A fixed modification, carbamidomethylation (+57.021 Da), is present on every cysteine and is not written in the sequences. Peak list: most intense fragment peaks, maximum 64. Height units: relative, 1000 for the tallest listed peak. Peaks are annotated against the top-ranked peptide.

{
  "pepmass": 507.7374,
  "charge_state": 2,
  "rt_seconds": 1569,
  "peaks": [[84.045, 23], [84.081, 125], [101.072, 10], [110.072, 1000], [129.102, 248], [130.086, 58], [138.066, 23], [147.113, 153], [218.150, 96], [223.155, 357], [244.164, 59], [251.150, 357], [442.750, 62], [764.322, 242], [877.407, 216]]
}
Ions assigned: 147.113 y1 +K, 218.150 y2 +A, 764.322 y6, 877.407 y7 +L, 251.150 b2 +HL, 129.102 y1-18, 130.086 y1-17, 223.155 a2, 84.045 immonium E-18, 84.081 immonium K-17, 101.072 immonium Q, 110.072 immonium H
Hits: {"HLEECQAK": "secure, 99%"}
Modified residues: only the fixed ones | Theoretical neutral mass: 1013.4600 Da | Precursor mass error: +0.2 ppm | Share of listed intensity explained: 95% | Cleavages seen: 4 of 7 | Protein: Saccharopine dehydrogenase (PP_2928, Q88IS1) | Species: Pseudomonas putida

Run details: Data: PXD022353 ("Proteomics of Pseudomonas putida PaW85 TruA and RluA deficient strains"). organism=Pseudomonas putida KT2440. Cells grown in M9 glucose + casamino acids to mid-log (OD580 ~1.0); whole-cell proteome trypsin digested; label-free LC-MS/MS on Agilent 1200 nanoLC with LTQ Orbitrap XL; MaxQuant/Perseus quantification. Recorded for this sample: strain: PaW85 (KT2440 isogenic); material: whole cells; genotype: wild type; medium: M9 glucose + casamino acids; time: mid-log phase. Protein digestion was performed with trypsin. Acquisition was done on LTQ Orbitrap XL.